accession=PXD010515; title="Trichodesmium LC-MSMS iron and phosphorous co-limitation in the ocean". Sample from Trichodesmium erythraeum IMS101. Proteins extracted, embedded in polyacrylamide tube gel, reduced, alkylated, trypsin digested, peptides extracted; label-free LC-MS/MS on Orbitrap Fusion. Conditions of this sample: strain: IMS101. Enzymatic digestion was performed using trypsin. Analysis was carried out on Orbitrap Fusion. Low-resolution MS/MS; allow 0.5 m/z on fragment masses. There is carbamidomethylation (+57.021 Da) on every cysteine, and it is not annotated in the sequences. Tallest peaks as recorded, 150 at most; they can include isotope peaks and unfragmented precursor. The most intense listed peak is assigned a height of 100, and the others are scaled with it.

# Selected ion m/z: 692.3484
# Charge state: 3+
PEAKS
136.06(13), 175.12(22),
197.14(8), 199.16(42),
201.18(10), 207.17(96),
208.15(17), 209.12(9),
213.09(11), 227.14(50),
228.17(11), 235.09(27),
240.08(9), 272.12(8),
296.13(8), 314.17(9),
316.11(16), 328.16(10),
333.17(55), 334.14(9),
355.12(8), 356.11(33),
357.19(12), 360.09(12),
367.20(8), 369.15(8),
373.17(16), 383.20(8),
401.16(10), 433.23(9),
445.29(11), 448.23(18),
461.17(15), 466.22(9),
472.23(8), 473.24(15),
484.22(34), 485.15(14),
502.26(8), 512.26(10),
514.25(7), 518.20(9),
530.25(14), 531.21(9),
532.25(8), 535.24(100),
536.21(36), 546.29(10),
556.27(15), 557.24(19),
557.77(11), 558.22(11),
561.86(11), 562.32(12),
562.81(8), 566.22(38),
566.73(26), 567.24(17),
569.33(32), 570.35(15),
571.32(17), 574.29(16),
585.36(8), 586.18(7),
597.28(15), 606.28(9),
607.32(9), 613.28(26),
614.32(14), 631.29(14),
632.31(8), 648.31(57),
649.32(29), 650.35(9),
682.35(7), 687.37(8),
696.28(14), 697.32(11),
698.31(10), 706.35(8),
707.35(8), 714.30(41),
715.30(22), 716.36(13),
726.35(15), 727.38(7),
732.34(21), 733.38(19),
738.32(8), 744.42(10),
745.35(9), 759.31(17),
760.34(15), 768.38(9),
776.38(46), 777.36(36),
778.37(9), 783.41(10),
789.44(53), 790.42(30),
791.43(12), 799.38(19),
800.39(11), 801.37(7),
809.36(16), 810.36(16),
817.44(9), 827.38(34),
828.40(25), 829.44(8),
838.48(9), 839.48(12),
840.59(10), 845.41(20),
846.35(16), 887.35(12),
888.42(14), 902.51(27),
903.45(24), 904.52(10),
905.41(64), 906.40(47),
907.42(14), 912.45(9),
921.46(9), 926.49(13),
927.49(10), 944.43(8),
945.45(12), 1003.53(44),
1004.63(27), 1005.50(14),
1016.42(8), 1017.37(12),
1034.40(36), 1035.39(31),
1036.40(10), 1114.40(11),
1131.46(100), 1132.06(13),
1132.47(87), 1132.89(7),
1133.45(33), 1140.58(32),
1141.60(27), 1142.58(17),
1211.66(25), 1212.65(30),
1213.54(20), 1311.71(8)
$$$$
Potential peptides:
1. TPDFLGTLVPEEQISDSAR 0.99
PTMs: none; Precursor mass error: +0.7 ppm; Bond coverage: 16 of 18; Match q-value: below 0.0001; Protein's organism: Trichodesmium erythraeum; Measured neutral mass: 2074.023 Da; Order taken from the database: T1-P2, S17-A18
Peak labels:
mz,ion
175.12,y1
333.17,y3
448.23,y4
535.24,y5
648.31,y6
776.38,y7
905.41,y8
1034.40,y9
1131.46,y10
566.22,y10++
199.16,b2
314.17,b3
461.17,b4
574.29,b5
631.29,b6
732.34,b7
845.41,b8
944.43,b9
759.31,y7-NH3
888.42,y8-NH3
296.13,b3-H2O
556.27,b5-H2O
613.28,b6-H2O
827.38,b8-H2O
926.49,b9-H2O
433.23,a4
546.29,a5
817.44,a8
518.20,y5-NH3 or y9++
714.30,b13++ or b7-H2O
536.21,y5 M+1
649.32,y6 M+1
906.40,y8 M+1